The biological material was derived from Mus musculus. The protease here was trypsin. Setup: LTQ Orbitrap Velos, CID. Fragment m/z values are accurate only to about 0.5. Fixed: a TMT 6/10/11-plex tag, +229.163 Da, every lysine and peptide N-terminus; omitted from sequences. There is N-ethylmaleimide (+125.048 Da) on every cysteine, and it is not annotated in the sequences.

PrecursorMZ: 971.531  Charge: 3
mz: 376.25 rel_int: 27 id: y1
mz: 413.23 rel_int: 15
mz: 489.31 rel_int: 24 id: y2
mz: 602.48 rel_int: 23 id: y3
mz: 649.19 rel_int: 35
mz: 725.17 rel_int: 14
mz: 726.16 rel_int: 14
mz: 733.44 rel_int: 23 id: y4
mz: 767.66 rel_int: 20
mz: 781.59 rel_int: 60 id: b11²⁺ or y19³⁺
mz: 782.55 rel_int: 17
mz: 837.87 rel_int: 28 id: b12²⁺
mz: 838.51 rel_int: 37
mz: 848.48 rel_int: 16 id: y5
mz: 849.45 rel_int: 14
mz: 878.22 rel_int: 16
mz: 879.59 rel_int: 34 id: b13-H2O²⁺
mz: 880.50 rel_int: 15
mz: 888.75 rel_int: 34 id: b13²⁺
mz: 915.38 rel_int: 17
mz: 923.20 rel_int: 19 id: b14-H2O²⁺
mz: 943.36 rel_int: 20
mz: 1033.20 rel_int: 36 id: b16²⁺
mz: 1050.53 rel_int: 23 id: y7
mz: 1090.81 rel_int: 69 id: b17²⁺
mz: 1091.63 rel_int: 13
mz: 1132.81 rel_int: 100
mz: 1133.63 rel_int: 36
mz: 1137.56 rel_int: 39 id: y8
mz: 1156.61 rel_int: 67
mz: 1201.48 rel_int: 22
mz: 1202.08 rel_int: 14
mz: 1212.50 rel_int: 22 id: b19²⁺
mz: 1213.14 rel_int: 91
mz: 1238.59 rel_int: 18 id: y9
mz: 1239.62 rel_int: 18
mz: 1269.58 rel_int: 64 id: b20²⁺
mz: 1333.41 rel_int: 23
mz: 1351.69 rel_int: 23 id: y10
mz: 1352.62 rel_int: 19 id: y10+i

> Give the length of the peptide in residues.
21 residues.

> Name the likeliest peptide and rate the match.
  CIAVHPTQPFILTSSDDMLIK (confidence 99%)

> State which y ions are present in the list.
y1, y2, y3, y4, y5, y7, y8, y9 and y10.

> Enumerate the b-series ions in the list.
b12, b13, b16, b17, b19 and b20.